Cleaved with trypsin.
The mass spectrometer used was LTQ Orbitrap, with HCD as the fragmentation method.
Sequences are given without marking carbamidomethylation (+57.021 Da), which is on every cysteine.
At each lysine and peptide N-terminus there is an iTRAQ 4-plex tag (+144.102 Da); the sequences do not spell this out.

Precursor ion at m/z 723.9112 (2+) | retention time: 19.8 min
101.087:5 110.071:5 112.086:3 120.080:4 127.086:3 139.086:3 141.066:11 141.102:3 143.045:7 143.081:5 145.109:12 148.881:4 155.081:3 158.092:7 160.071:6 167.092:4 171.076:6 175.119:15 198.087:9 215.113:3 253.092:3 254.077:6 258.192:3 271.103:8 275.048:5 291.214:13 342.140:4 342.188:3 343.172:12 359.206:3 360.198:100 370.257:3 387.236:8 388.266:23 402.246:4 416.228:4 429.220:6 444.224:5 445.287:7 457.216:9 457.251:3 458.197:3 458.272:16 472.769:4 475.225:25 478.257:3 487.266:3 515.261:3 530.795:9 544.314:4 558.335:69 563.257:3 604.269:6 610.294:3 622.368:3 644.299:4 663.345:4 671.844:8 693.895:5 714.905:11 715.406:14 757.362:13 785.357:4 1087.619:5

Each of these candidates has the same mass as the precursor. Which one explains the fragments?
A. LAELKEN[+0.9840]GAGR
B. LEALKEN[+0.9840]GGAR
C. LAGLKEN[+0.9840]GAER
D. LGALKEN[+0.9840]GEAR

Answer: B (LEALKEN[+0.9840]GGAR). b and y ions with a match: 8 for A, 10 for B, 2 for C and 2 for D.

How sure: 99%
Fragment matches: y1+ at 175.119, y4+ at 360.198, y5+ at 475.225, y6+ at 604.269, y9++ at 530.795, b1+ at 258.192, b2+ at 387.236, b3+ at 458.272, b7+ at 1087.619, b7++ at 544.314, y1-NH3+ at 158.092, y4-H2O+ at 342.188, y4-NH3+ at 343.172, y5-NH3+ at 458.197, p-H2O++ at 714.905, internal KE at 402.246, immonium R-NH3 at 112.086, tag ion at 145.109, p-H2O++ iso1 at 715.406